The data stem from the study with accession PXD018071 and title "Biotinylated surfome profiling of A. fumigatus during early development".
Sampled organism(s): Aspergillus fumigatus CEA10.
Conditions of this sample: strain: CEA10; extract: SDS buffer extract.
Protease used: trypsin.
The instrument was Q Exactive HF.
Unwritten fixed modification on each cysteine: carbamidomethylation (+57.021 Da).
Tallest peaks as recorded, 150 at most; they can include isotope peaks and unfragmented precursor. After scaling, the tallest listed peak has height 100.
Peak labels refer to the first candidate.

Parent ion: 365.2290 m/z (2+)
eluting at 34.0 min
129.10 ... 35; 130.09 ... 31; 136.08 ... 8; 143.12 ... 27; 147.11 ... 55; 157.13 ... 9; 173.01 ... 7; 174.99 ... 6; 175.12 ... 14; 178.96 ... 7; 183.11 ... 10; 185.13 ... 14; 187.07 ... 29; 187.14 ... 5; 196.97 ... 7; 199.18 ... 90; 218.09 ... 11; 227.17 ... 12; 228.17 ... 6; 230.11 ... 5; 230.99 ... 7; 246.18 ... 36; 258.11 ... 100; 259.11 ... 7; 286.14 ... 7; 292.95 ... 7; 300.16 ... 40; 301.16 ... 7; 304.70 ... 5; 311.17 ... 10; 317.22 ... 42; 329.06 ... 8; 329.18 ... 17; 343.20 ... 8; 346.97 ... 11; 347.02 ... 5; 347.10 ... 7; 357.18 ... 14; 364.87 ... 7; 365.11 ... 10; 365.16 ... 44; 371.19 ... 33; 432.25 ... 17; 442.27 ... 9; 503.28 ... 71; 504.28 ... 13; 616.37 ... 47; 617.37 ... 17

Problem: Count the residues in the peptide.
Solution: The peptide is 7 residues long.

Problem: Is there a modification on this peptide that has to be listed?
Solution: None.

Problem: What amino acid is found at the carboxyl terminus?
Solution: K, lysine.

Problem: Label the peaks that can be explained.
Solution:
  129.10 y1-H2O
  130.09 y1-NH3
  147.11 y1
  157.13 int LA-CO
  185.13 int LA
  187.07 int AD
  199.18 a2
  227.17 b2
  228.17 y2-H2O
  246.18 y2
  258.11 int ADA
  259.11 int ADA iso1
  286.14 int DAV
  300.16 int LAD
  301.16 int LAD iso1
  317.22 y3
  357.18 int ADAV
  371.19 int LADA
  432.25 y4
  503.28 y5
  504.28 y5 iso1
  616.37 y6
  617.37 y6 iso1

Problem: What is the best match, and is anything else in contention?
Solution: ILADAVK (high, 99%)

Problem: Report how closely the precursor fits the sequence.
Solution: The deviation from the calculated m/z of 365.2289 is +0.3 ppm.

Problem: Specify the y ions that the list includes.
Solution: y1, y2, y3, y4, y5 and y6.

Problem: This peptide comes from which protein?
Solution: Pyruvate carboxylase (KXV57_001557, A0A8H4IDC9), residues 298 to 304.

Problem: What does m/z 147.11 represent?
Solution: That peak, m/z 147.11, is y1: the last residue (K), charge 1+.